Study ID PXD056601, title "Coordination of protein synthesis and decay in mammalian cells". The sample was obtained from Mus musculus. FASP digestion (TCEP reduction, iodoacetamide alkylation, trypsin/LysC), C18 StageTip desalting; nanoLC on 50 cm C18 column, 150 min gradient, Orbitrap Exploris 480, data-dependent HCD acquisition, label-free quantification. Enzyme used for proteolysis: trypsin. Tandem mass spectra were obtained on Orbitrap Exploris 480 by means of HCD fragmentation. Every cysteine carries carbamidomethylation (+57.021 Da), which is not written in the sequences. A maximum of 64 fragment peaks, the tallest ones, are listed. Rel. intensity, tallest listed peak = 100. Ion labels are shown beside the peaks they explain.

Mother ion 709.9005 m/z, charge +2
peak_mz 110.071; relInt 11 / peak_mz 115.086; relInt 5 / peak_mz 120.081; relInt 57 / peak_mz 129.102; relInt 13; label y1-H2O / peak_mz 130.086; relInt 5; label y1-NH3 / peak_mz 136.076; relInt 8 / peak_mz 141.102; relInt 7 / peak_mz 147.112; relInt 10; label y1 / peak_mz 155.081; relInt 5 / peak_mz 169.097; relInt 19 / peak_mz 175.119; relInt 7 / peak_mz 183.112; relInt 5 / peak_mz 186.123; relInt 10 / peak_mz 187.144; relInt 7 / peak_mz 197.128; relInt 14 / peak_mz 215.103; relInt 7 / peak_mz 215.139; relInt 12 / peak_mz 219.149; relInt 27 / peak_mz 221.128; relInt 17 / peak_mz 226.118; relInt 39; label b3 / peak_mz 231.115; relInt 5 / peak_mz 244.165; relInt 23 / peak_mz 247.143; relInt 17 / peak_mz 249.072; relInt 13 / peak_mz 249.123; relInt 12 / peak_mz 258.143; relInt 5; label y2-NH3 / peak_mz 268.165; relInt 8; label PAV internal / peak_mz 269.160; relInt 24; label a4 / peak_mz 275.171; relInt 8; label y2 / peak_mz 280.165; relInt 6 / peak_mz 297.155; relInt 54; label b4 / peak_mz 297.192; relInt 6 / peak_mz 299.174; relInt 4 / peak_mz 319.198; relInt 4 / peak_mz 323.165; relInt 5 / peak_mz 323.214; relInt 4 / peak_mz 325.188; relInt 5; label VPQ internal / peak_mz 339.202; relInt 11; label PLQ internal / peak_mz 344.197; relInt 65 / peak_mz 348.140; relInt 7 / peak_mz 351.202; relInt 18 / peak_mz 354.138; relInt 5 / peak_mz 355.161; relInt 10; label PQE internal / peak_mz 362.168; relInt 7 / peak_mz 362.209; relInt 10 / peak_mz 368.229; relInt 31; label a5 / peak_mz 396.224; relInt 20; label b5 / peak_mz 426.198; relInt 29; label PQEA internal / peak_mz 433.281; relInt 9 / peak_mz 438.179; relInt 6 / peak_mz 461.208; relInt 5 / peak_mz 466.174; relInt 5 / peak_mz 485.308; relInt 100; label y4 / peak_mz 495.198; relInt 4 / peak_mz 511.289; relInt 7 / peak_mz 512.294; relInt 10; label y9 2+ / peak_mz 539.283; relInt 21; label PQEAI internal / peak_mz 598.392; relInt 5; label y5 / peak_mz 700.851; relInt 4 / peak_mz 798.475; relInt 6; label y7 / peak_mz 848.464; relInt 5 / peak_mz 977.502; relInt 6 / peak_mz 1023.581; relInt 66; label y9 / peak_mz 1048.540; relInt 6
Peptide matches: {"AGPAVPQEAIPLQK": "99%"}
Chemical formula: C64H107N17O19 | Mass error: -4.6 ppm | Share of listed intensity explained: 50% | Cleavages seen: 8 of 13 | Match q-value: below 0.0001 | Neutral mass: 1417.786 Da | Order not shown by the fragments: A1-P3, P6-Q7, E8-A9, P11-L12